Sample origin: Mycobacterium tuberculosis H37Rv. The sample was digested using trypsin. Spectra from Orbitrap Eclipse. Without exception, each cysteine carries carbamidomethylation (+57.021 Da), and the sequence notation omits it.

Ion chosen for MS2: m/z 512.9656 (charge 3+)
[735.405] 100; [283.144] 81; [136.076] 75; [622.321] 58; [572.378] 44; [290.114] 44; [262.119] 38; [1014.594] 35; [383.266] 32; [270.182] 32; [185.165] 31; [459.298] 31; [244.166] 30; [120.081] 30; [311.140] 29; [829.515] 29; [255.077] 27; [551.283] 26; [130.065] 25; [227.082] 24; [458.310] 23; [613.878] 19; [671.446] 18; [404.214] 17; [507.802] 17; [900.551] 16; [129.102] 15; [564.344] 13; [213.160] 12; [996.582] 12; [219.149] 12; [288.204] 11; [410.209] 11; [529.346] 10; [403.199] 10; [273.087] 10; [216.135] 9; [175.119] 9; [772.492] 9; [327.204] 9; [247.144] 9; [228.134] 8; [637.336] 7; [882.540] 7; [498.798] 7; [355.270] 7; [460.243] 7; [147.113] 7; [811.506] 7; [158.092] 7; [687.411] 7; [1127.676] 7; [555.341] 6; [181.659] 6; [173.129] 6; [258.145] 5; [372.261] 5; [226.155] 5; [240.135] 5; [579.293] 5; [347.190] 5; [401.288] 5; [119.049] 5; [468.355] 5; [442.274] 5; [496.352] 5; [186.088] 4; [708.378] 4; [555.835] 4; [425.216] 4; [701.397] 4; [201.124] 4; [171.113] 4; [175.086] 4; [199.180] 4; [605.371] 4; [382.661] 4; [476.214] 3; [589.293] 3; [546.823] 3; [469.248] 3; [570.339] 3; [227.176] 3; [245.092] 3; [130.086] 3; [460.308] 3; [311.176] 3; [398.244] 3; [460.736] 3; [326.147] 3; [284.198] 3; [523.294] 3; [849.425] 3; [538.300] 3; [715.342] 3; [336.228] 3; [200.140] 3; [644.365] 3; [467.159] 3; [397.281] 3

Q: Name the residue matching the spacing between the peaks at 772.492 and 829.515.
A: The gap comes to 57.023. The residue that fits is glycine (G), residue mass 57.021.

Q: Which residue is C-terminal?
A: That is lysine (K).

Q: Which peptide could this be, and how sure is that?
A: YFVINAGTVLSKPK (99%)

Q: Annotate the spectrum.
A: 120.081: Imm-F, 129.102: y1-H2O, 130.086: y1-NH3, 136.076: Imm-Y, 147.113: y1, 158.092: NA-CO internal, 173.129: TV-CO internal, 185.165: VI-CO internal, 186.088: NA internal, 200.140: IN-CO internal, 201.124: TV internal, 213.160: VI internal, 216.135: SK internal, 219.149: FV-CO internal, 226.155: y2-H2O, 228.134: IN internal, 240.135: GTV-H2O internal, 244.166: y2, 247.144: FV internal, 258.145: GTV internal, 283.144: a2, 311.140: b2, 327.204: VIN internal, 336.228: y6++, 372.261: y3, 410.209: b3, 459.298: y4, 498.798: y10-H2O++, 507.802: y10++, 523.294: b4, 555.835: y11-NH3++, 564.344: y11++, 572.378: y5, 613.878: y12++, 637.336: b5, 671.446: y6, 687.411: y13++, 708.378: b6, 772.492: y7, 811.506: y8-H2O, 829.515: y8, 882.540: y9-H2O, 900.551: y9, 996.582: y10-H2O, 1014.594: y10, 1127.676: y11

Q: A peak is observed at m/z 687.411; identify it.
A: At m/z 687.411 the ion is y13++, which denotes the last 13 residues (FVINAGTVLSKPK), charge 2+.

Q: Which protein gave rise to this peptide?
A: Possible two component system response transcriptional positive regulator PhoP (phoP, P71814), residues 184 to 197.

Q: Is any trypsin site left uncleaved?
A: Zero.